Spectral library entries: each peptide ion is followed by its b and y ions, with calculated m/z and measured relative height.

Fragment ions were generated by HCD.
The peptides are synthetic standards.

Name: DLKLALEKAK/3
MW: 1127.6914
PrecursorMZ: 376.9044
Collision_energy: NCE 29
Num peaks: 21
147.113 490 y1
173.626 40 y3^2+
218.150 450 y2
229.118 140 b2
238.147 40 y4^2+
271.171 30 b5^2+
294.689 190 y5^2+
330.208 70 y6^2+
346.245 440 y3
357.213 170 b3
386.750 330 y7^2+
450.797 999 y8^2+
470.297 410 b4
475.287 819 y4
507.340 100 y9^2+
541.334 889 b5
588.372 440 y5
654.419 120 b6
659.409 440 y6
772.493 290 y7
783.461 20 b7

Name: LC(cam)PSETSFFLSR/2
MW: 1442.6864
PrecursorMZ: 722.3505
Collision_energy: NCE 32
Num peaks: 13
175.119 30 y1
262.151 30 y2
274.122 230 b2
375.235 30 y3
522.303 40 y4
585.793 250 y10^2+
665.808 50 y11^2+
669.372 50 y5
756.404 90 y6
857.452 150 y7
986.494 110 y8
1073.526 200 y9
1170.579 999 y10

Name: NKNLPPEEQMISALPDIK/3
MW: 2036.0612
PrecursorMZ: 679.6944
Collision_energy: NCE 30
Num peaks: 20
147.113 240 y1
260.197 280 y2
357.188 70 b3
397.214 60 b7^2+
461.735 120 b8^2+
470.272 430 b4
472.277 729 y4
525.764 270 b9^2+
567.325 190 b5
585.361 170 y5
591.285 110 b10^2+
656.398 270 y6
743.430 999 y7
784.405 270 y14^2+
793.420 240 b7
856.514 400 y8
922.463 180 b8
987.554 170 y9
1050.521 240 b9
1181.562 80 b10

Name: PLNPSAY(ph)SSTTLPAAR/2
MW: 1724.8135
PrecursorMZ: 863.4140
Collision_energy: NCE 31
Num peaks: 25
175.119 90 y1
211.144 539 b2
246.156 40 y2
317.193 30 y3
325.187 999 b3
414.246 769 y4
422.240 50 b4
509.272 50 b5
527.330 150 y5
580.309 40 b6
628.378 120 y6
652.798 30 y12^2+
701.324 909 y13^2+
729.425 120 y7
758.346 150 y14^2+
816.457 160 y8
823.339 30 b7
903.489 290 y9
1098.450 20 b10
1146.519 310 y10
1217.556 300 y11
1304.588 210 y12
1312.582 20 b12
1401.641 979 y13
1515.684 80 y14

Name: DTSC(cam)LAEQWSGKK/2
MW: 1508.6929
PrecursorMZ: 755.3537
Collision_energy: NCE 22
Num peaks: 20
147.113 197 y1
217.082 70 b2
332.229 169 y3
419.261 267 y4
464.145 197 b4
577.229 211 b5
603.800 295 y10^2+
605.341 253 y5
647.316 999 y11^2+
648.266 169 b6
697.840 886 y12^2+
733.399 338 y6
777.308 281 b7
862.442 450 y7
905.367 84 b8
933.479 886 y8
1046.563 366 y9
1091.446 70 b9
1206.594 84 y10
1293.626 70 y11

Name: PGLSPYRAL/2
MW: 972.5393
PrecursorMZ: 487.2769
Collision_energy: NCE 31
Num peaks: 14
132.102 20 y1
155.081 629 b2
268.166 200 b3
310.182 70 y5^2+
353.698 10 y6^2+
355.198 110 b4
359.240 20 y3
386.211 30 b7^2+
421.730 20 b8^2+
522.303 50 y4
619.356 849 y5
706.388 829 y6
819.472 330 y7
876.494 999 y8

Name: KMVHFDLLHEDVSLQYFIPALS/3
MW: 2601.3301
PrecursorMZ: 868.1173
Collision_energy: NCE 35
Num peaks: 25
106.050 30 y1
110.071 190 imm H
219.134 380 y2
290.171 40 y3
359.211 80 b3
387.224 999 y4
496.270 90 b4
500.308 60 y5
561.300 60 b9^2+
625.821 50 b10^2+
643.338 40 b5
683.335 320 b11^2+
732.869 250 b12^2+
758.365 70 b6
776.385 370 b13^2+
809.909 40 y14^2+
832.927 290 b14^2+
871.449 60 b7
896.956 919 b15^2+
978.488 500 b16^2+
984.534 130 b8
1052.022 280 b17^2+
1108.564 80 b18^2+
1121.592 60 b9
1250.635 30 b10